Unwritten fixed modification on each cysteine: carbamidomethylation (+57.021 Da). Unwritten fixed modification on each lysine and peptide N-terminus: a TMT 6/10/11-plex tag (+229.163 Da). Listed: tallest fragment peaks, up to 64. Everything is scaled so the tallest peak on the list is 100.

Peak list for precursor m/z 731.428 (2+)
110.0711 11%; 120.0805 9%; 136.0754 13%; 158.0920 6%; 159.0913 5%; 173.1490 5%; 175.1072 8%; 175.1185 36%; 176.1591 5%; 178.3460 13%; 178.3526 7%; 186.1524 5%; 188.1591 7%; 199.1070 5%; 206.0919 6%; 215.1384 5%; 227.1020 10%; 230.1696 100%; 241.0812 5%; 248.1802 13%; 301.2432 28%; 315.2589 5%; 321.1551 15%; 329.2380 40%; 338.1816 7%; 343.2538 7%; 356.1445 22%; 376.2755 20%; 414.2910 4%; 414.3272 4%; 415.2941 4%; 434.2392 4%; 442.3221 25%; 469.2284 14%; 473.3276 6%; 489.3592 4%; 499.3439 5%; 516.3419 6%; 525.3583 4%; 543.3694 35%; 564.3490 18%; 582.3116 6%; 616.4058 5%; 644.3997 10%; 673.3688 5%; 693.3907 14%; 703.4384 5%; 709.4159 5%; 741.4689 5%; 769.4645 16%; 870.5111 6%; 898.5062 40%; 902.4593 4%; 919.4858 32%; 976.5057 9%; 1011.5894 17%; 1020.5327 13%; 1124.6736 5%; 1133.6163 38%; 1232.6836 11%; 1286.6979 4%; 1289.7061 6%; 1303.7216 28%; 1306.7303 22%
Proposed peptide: VLTPEELLYR (high, 99%)
PTMs: only the fixed ones
Chemical formula: C65[13C]4H113N14[15N]O19
Calculated monoisotopic mass: 1460.8442 Da
Observed mass: 1460.841 Da
Residues whose order the peaks leave open: P4-E5
What each peak is: 136.0754 immonium Y, 158.0920 y1-NH3, 175.1185 y1, 199.1070 TP internal, 215.1384 LT internal, 227.1020 PE internal, 230.1696 cleaved tag, 301.2432 a1, 321.1551 y2-NH3, 329.2380 b1, 338.1816 y2, 356.1445 PEE internal, 414.3272 a2, 434.2392 y3-NH3, 442.3221 b2, 469.2284 PEEL internal, 525.3583 b3-H2O, 543.3694 b3, 564.3490 y4, 582.3116 PEELL internal, 693.3907 y5, 741.4689 a5, 769.4645 b5, 870.5111 a6, 898.5062 b6, 902.4593 y7-NH3, 919.4858 y7, 1011.5894 b7, 1020.5327 y8, 1124.6736 b8, 1133.6163 y9

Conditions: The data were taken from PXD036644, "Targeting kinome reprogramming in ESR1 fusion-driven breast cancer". Species in the dataset: Homo sapiens and Mus musculus. Digestion: trypsin. Spectra were acquired by HCD fragmentation; the instrument was LTQ Orbitrap.